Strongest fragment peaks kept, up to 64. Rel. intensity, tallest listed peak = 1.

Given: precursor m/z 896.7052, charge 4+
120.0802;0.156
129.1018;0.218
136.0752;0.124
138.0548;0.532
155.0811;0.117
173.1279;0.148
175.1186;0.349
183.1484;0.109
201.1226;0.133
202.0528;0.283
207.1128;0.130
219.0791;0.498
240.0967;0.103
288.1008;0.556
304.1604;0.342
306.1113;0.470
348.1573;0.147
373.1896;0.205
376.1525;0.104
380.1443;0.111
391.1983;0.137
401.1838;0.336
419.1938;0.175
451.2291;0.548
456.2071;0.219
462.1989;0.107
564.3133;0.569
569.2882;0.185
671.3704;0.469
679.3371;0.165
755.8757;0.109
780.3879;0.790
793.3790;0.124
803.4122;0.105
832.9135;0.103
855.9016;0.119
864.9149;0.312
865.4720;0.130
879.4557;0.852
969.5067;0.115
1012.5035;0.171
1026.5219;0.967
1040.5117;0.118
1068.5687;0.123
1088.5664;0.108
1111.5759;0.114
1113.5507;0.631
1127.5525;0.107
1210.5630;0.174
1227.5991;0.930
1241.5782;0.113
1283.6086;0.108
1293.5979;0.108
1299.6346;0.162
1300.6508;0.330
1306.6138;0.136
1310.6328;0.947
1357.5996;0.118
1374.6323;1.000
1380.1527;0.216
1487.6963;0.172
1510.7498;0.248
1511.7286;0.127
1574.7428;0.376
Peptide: (+42.01)-YKVLKQVHPDTGISSKAMSIMNSFVTDIFER
How sure: highly likely, 90%
Runners-up: none found
Modified residues: acetylation on the N-terminus; Calculated monoisotopic mass: 3582.8215 Da; Organism: Homo sapiens
Fragment assignments:
- y1, 175.1186
- y2, 304.1604
- y3, 451.2291
- y4, 564.3133
- y5, 679.3371
- y6, 780.3879
- y7, 879.4557
- y8, 1026.5219
- y9, 1113.5507
- y10, 1227.5991
- b27^2, 1510.7498
- y10-17, 1210.5630
- imm. F, 120.0802
- imm. Y, 136.0752

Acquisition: The sample was prepared from Homo sapiens. The sample: clinical group: histologically normal; time: fetal; material: testis; extract: basic reversed-phase peptide fractionation; method: basic reversed-phase fractionation, LTQ Orbitrap Elite; fraction: 23. Dissociation method: HCD.